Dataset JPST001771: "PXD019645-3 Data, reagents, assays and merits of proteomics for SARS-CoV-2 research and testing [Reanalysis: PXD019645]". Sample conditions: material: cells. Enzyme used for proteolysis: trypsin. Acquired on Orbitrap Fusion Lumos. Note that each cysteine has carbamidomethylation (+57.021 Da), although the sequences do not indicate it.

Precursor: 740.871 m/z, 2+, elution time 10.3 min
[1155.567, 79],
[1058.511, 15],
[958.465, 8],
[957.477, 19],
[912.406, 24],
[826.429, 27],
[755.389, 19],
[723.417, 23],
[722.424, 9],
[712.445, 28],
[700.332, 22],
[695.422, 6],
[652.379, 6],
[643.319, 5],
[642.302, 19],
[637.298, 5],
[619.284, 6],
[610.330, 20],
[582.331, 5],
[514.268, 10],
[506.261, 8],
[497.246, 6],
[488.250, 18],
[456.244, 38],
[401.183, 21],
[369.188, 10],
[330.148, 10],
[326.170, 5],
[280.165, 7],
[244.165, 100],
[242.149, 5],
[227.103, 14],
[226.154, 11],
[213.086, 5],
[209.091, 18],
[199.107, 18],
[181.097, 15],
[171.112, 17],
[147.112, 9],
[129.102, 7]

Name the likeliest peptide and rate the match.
{"EPVPTMALGEPDPK": 0.99}

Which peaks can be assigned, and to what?
y1-H2O at 129.10; y1 at 147.11; internal LG at 171.11; a2 at 199.11; b2-H2O at 209.09; internal PD at 213.09; y2-H2O at 226.15; b2 at 227.10; internal ALG at 242.15; y2 at 244.17; b3 at 326.17; internal PTM at 330.15; y7-H2O++ at 369.19; internal PTMA at 401.18; y4 at 456.24; b5-H2O at 506.26; internal PTMAL at 514.27; b6-H2O at 637.30; y6 at 642.30; y7 at 755.39; y8 at 826.43; y9 at 957.48; y10 at 1058.51; y11 at 1155.57